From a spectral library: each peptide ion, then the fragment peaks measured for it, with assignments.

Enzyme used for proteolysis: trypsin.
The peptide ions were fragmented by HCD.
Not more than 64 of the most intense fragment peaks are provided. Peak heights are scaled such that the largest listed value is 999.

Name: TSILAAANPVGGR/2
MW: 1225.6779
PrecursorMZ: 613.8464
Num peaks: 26
86.096 296 L/I immonium
120.079 173
129.102 146
136.075 110
147.112 130
153.049 101
168.953 97
175.120 283 y1
178.258 365
189.089 161 b2
199.180 140
207.115 110
233.163 140
284.159 496 b3-H2O
285.691 116
302.172 347 b3
358.072 180
485.278 361 y5
599.321 322 y6
670.368 546 y7
741.396 716 y8
812.438 999 y9
925.513 651 y10
926.546 283
933.470 146
1071.183 142
Probability correct: 99%

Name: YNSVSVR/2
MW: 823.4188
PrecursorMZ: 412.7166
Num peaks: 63
72.044 95
72.080 77 V immonium
82.852 38
84.044 40
84.080 116
86.096 270
110.071 112
120.080 169
128.105 41
129.065 40
129.102 300
130.086 79
136.064 45
136.075 999 Y immonium
143.118 74
147.042 44
147.112 156
152.216 35
157.729 35
158.092 42 y1-NH3
159.112 126 int(SV-CO)
171.756 42
175.025 36
175.070 68
175.118 312 y1
178.245 46
178.260 73
187.107 102 int(SV)
204.014 145
206.011 59
222.163 42
233.092 230
242.149 111
244.167 75
255.141 46
257.159 74 y2-NH3
261.086 133 b2-NH3
274.191 41 y2
278.114 92 b2
283.144 57
292.698 51
301.141 51
326.180 66
338.183 56
343.210 175 y3-H2O
361.219 394 y3
377.125 46
377.750 120
401.180 60
405.192 84
460.287 134 y4
462.235 70
471.300 173
512.293 70
513.295 80
547.319 586 y5
577.254 54
584.389 159
637.314 64
638.316 81
644.337 192 y6-NH3
645.283 49
661.363 280 y6
Probability correct: 99%